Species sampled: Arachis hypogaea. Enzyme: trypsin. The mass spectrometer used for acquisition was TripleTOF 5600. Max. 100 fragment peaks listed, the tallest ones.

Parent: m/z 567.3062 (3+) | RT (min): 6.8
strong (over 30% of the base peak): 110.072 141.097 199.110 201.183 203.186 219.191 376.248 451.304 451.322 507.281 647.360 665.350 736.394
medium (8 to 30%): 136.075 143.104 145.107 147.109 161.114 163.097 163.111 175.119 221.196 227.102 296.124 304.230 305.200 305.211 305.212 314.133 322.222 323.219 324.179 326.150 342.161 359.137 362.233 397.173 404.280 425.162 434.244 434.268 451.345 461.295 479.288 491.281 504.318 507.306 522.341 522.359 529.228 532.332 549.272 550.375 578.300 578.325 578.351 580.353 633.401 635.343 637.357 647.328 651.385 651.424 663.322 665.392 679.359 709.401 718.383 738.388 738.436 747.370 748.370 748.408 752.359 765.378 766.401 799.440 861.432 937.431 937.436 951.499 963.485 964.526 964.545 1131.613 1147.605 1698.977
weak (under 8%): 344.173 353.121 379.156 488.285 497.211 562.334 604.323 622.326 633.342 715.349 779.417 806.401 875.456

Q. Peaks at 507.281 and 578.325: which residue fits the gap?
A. With a residue mass of 71.037, alanine (A) matches the gap of 71.044.

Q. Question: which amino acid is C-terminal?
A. It is lysine (K).

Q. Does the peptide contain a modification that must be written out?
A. Yes, the peptide has an iTRAQ 8-plex tag on the N-terminus and an iTRAQ 8-plex tag on K11.

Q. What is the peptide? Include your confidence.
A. [iTRAQ8plex]-AMASAPESEAK[iTRAQ8plex] 99%

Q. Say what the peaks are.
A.
ion	m/z
internal-PES-H2O	296.12
intact tag	305.21
internal-PES	314.13
b1	376.25
y5^2+	434.24
y1	451.32
a2	479.29
b2	507.28
y2	522.36
b3	578.33
b4-H2O	647.36
y3	651.39
b4	665.35
b5-H2O	718.38
b5	736.39
y4	738.44
y6	964.53

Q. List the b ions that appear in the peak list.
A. b1, b2, b3, b4 and b5.

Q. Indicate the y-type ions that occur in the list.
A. y1, y2, y3, y4, y5 and y6.